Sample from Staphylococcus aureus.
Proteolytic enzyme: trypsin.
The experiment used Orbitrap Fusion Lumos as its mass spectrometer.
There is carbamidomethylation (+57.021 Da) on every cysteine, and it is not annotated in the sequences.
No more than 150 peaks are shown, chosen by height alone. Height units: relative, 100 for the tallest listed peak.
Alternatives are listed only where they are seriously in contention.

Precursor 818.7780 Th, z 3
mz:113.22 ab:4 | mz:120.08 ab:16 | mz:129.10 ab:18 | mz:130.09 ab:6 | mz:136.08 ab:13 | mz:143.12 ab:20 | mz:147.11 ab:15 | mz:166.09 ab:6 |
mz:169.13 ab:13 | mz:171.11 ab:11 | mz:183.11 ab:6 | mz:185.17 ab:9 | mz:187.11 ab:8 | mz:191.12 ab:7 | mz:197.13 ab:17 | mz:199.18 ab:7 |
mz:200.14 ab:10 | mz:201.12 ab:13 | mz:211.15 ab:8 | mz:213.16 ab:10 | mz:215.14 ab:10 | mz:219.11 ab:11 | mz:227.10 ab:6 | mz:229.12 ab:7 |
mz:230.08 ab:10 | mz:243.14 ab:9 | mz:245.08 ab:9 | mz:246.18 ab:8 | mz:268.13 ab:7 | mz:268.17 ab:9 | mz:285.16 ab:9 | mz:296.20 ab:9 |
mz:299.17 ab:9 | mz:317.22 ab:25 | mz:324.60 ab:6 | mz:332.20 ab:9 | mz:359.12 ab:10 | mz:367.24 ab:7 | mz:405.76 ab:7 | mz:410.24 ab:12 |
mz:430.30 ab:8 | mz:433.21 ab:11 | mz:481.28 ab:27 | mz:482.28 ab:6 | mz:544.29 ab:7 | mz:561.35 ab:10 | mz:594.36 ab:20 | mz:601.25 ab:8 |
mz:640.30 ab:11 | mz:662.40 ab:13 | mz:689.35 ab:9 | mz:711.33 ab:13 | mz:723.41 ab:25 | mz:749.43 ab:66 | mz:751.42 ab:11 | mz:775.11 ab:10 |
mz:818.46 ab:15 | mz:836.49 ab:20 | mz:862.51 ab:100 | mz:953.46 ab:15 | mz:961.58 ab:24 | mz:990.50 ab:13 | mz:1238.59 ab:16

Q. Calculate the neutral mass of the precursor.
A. Mass (neutral) 2453.312 Da, computed as (m/z − 1.00728) × 3.

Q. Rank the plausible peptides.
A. GIPVVNAIELENDEVISTMIAVK
Posterior probability: 99%

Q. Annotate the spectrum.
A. 862.51 y8 | 749.43 y7 | 481.28 internal PVVNA | 317.22 y3 | 961.58 y9 | 594.36 internal PVVNAI | 143.12 a2 | 129.10 y1-H2O | 147.11 y1 | 662.40 y6 | 410.24 internal PVVN | 433.21 internal ISTM | 171.11 b2 | 561.35 y5 | 359.12 internal END | 268.17 b3 | 299.17 internal NAI | 285.16 internal VNA | 296.20 internal PVV | 430.30 y4 | 246.18 y2 | 367.24 b4 | 130.09 y1-NH3
Likely also present: AFLLGAGGSTDLINAVELASQYDK, 3+, precursor 818.42. Ions: 219.11 b2 | 332.20 b3 | 640.30 y5 | 711.33 y6 | 953.46 y8 | 990.50 b11